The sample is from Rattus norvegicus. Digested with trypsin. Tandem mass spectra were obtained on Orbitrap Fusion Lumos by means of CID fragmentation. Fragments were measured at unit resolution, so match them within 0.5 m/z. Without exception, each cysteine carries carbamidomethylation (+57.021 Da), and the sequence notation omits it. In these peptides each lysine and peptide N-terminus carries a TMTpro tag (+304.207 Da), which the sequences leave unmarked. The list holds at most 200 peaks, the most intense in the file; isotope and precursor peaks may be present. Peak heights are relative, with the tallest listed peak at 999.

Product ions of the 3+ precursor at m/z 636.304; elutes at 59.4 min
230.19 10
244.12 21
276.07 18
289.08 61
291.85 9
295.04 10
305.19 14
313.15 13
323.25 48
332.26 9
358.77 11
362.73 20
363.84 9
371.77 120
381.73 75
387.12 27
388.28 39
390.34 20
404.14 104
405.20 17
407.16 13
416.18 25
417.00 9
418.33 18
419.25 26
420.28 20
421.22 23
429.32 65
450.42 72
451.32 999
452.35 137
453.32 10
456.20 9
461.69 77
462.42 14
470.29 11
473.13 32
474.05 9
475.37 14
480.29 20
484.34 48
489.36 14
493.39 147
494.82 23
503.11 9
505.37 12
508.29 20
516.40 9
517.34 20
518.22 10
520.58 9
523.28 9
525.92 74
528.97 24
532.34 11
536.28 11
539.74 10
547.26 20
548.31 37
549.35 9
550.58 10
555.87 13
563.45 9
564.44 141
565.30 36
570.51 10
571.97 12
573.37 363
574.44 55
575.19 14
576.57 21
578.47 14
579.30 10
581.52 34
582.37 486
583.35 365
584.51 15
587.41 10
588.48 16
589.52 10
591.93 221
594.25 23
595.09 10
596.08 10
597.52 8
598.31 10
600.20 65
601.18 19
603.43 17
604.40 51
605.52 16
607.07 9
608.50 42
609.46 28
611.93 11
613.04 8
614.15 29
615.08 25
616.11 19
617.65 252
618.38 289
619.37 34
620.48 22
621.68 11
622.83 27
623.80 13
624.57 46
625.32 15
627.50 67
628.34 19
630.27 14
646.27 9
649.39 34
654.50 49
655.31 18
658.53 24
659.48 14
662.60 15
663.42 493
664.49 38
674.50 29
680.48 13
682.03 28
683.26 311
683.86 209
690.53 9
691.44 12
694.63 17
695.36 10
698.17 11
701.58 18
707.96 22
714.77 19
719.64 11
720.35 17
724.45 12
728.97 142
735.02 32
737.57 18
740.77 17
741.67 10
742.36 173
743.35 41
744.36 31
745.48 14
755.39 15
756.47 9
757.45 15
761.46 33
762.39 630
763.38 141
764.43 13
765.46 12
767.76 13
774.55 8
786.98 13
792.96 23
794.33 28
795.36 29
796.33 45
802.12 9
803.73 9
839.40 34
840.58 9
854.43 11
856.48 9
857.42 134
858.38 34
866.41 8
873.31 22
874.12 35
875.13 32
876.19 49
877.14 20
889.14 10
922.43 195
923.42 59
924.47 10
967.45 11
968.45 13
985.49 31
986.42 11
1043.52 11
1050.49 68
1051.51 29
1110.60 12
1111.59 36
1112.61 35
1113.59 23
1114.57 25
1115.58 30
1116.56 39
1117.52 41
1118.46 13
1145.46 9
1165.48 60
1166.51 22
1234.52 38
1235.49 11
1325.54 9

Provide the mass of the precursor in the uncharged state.
That works out to 1905.890 Da: (m/z − 1.00728) × 3.

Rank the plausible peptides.
NEDVCQDCMK - 0.99

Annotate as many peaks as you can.
451.32 y1
762.39 b4
663.42 b8^2 or b3
582.37 y2
573.37 y6^2
922.43 b5
742.36 y3
493.39 y5^2
728.97 b9^2
763.38 b4 13C
564.44 y6-18^2 or y2-18
452.35 y1 13C
857.42 y4
371.77 y3^2
461.69 b5^2
1050.49 b6
1165.48 b7
923.42 b5 13C
743.35 y3 13C
548.31 b2
858.38 y4 13C
839.40 y4-18
985.49 y5
1051.51 b6 13C
622.83 y7^2
419.25 b1
1166.51 b7 13C
986.42 y5 13C
549.35 b2 13C
840.58 y4-18 13C

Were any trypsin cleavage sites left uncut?
Missed cleavages: none.